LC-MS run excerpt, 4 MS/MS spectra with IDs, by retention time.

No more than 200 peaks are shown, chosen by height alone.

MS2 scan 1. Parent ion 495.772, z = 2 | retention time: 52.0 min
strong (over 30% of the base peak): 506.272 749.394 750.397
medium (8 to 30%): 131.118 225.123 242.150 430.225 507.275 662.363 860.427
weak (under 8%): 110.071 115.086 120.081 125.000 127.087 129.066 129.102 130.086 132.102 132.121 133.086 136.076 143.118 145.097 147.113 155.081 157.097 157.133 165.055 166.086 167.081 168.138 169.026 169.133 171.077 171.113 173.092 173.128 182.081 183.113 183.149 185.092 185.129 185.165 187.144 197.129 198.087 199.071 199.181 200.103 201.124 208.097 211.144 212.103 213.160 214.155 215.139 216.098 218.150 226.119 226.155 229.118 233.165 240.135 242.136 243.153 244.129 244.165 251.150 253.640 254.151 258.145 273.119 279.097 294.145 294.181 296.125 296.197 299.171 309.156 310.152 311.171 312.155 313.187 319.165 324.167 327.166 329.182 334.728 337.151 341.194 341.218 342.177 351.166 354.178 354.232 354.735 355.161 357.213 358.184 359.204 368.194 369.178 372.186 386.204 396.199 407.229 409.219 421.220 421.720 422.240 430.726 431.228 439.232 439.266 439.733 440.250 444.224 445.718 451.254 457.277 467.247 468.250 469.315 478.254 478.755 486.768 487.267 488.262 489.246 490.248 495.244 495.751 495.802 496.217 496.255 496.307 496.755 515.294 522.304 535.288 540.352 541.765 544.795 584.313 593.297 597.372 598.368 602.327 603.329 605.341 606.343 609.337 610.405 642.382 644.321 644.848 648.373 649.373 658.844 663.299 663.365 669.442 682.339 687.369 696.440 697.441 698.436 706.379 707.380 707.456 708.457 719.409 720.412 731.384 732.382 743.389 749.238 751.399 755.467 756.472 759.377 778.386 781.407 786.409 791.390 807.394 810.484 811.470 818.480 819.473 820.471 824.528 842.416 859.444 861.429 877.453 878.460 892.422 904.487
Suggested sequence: LQSGVPSRF, very strong
What each peak is:
166.086 → y1
409.219 → y3
506.272 → y4
253.640 → y4 2+
605.341 → y5
662.363 → y6
749.394 → y7
877.453 → y8
439.232 → y8 2+
242.150 → b2
329.182 → b3
386.204 → b4
488.262 → y4-H2O
489.246 → y4-NH3
731.384 → y7-H2O
859.444 → y8-H2O
860.427 → y8-NH3
430.225 → y8-H2O 2+
225.123 → b2-NH3
311.171 → b3-H2O
312.155 → b3-NH3
368.194 → b4-H2O
369.178 → b4-NH3
214.155 → a2
486.768 → prec-H2O 2+
129.102 → internal GV-CO
157.097 → internal GV
167.081 → internal PS-H2O
169.133 → internal VP-CO
185.092 → internal PS
197.129 → internal VP
198.087 → internal QS-H2O
216.098 → internal QS
226.119 → internal SGV-H2O
244.129 → internal SGV
254.151 → internal GVP
273.119 → internal QSG
341.194 → internal PSR
372.186 → internal QSGV
120.081 → immonium F
243.153 → b2 iso1
430.726 → y8-H2O 2+ iso1
431.228 → y8-H2O 2+ iso2
490.248 → y4-NH3 iso1
507.275 → y4 iso1
606.343 → y5 iso1
663.365 → y6 iso1
732.382 → y7-H2O iso1
750.397 → y7 iso1
751.399 → y7 iso2
861.429 → y8-NH3 iso1
878.460 → y8 iso1
Probable co-eluting peptide: KQIVAGVNY, charge 2, m/z 496.28; its peaks: y1 182.081, y2 296.125, b4 469.315, b5 540.352, b6 597.372, b7 696.440, b8 810.484

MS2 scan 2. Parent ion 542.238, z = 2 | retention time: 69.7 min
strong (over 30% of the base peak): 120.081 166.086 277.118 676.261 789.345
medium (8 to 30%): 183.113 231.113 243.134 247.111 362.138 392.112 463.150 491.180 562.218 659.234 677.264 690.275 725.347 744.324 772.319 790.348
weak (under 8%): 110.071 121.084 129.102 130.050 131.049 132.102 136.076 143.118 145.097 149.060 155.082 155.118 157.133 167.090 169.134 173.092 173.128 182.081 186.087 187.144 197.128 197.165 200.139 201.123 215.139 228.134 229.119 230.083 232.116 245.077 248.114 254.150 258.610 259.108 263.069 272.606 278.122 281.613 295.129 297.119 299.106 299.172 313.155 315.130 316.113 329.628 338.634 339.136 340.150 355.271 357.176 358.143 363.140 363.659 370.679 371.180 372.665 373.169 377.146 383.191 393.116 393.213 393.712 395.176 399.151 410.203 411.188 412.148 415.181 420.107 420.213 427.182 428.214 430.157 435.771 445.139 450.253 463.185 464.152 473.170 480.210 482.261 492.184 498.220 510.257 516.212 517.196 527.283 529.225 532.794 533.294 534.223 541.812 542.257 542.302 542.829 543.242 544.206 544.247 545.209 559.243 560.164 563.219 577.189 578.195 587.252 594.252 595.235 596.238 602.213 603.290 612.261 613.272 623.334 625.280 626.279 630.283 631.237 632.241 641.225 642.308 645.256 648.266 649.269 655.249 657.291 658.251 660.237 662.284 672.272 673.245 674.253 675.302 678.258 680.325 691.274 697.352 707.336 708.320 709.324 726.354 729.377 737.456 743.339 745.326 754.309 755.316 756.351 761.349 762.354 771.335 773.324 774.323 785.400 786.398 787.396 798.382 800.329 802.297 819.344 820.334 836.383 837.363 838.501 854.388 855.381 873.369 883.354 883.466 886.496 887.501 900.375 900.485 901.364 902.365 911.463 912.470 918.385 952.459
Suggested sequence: VM(ox)DEANLEF, very strong
What each peak is:
166.086 → y1
295.129 → y2
837.363 → y7
247.111 → b2
362.138 → b3
491.180 → b4
562.218 → b5
676.261 → b6
789.345 → b7
918.385 → b8
277.118 → y2-H2O
819.344 → y7-H2O
820.334 → y7-NH3
183.113 → b2-CH4SO
427.182 → b4-CH4SO
473.170 → b4-H2O
498.220 → b5-CH4SO
544.206 → b5-H2O
612.261 → b6-CH4SO
658.251 → b6-H2O
659.234 → b6-NH3
725.347 → b7-CH4SO
771.335 → b7-H2O
772.319 → b7-NH3
854.388 → b8-CH4SO
900.375 → b8-H2O
901.364 → b8-NH3
463.185 → a4
534.223 → a5
648.266 → a6
761.349 → a7
186.087 → internal AN
200.139 → internal NL-CO
215.139 → internal LE-CO
228.134 → internal NL
243.134 → internal LE
245.077 → internal DE
263.069 → internal M(ox)D
297.119 → internal EAN-H2O
299.172 → internal ANL
315.130 → internal EAN
316.113 → internal DEA
357.176 → internal NLE
392.112 → internal M(ox)DE
428.214 → internal EANL
430.157 → internal DEAN
463.150 → internal M(ox)DEA
120.081 → immonium F
121.084 → immonium F iso1
167.090 → y1 iso1
248.114 → b2 iso1
278.122 → y2-H2O iso1
363.140 → b3 iso1
393.116 → internal M(ox)DE iso1
464.152 → internal M(ox)DEA iso1
492.184 → b4 iso1
545.209 → b5-H2O iso1
563.219 → b5 iso1
649.269 → a6 iso1
660.237 → b6-NH3 iso1
677.264 → b6 iso1
726.354 → b7-CH4SO iso1
762.354 → a7 iso1
773.324 → b7-NH3 iso1
774.323 → b7-NH3 iso2
790.348 → b7 iso1
902.365 → b8-NH3 iso1

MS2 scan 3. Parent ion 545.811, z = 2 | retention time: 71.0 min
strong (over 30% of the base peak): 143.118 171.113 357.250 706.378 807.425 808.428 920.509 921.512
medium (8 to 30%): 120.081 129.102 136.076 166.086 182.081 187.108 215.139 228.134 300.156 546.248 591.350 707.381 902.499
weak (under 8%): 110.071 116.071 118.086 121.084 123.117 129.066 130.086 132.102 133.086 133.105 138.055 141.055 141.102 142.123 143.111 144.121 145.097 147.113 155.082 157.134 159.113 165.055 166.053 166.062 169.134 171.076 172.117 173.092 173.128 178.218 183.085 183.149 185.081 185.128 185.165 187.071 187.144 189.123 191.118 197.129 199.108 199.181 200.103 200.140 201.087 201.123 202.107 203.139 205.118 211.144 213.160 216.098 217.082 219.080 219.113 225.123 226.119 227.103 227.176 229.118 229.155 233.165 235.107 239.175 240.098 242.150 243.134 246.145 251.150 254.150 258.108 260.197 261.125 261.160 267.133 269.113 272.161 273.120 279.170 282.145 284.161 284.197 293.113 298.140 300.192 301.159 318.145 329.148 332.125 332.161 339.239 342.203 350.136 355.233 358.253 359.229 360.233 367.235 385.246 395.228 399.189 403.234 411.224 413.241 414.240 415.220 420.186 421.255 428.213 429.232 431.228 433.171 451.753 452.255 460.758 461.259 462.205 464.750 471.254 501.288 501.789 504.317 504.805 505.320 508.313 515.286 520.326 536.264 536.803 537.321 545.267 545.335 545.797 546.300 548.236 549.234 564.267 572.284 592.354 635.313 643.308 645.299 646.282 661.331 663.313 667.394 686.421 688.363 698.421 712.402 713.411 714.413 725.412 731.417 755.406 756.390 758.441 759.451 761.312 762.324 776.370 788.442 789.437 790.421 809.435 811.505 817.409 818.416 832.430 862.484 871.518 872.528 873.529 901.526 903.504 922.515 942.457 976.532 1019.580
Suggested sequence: AVLTDSFPLK, very strong
What each peak is:
147.113 → y1
260.197 → y2
357.250 → y3
504.317 → y4
591.350 → y5
706.378 → y6
807.425 → y7
920.509 → y8
460.758 → y8 2+
1019.580 → y9
171.113 → b2
284.197 → b3
385.246 → b4
129.102 → y1-H2O
130.086 → y1-NH3
339.239 → y3-H2O
688.363 → y6-H2O
902.499 → y8-H2O
451.753 → y8-H2O 2+
501.288 → y9-H2O 2+
367.235 → b4-H2O
143.118 → a2
536.803 → prec-H2O 2+
183.149 → internal PL-CO
185.165 → internal VL-CO
187.144 → internal LT-CO
197.129 → internal LT-H2O
211.144 → internal PL
213.160 → internal VL
215.139 → internal LT
217.082 → internal TD
235.107 → internal SF
332.125 → internal DSF-H2O
332.161 → internal SFP
350.136 → internal DSF
429.232 → internal VLTD
120.081 → immonium F
121.084 → immonium F iso1
144.121 → a2 iso1
172.117 → b2 iso1
358.253 → y3 iso1
452.255 → y8-H2O 2+ iso1
461.259 → y8 2+ iso1
501.789 → y9-H2O 2+ iso1
505.320 → y4 iso1
592.354 → y5 iso1
707.381 → y6 iso1
808.428 → y7 iso1
809.435 → y7 iso2
903.504 → y8-H2O iso1
921.512 → y8 iso1
922.515 → y8 iso2

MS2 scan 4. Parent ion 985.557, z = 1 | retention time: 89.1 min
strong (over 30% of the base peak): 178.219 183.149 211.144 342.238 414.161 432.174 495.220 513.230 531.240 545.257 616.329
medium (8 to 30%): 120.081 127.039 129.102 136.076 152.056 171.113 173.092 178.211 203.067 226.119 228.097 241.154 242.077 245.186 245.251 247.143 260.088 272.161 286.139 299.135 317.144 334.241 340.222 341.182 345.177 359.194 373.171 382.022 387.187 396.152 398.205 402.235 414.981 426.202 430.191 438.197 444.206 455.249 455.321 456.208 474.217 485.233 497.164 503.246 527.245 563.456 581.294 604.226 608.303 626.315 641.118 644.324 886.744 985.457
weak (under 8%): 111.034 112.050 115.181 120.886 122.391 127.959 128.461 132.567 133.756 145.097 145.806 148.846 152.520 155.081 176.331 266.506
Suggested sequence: TAVDSGIPLL, very strong
What each peak is:
245.186 → y2
342.238 → y3
455.321 → y4
173.092 → b2
272.161 → b3
387.187 → b4
474.217 → b5
531.240 → b6
644.324 → b7
456.208 → b5-H2O
513.230 → b6-H2O
626.315 → b7-H2O
145.097 → a2
359.194 → a4
503.246 → a6
616.329 → a7
242.077 → internal DSG-H2O
260.088 → internal DSG
286.139 → internal AVD
373.171 → internal AVDS

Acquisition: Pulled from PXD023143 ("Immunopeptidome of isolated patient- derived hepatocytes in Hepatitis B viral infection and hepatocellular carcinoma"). Sample: Homo sapiens. The sample: extract: HLA-I bound peptides (immunoprecipitation). These peptides were analyzed without prior protease digestion. MS2 spectra: HCD, acquired on Orbitrap Fusion Lumos.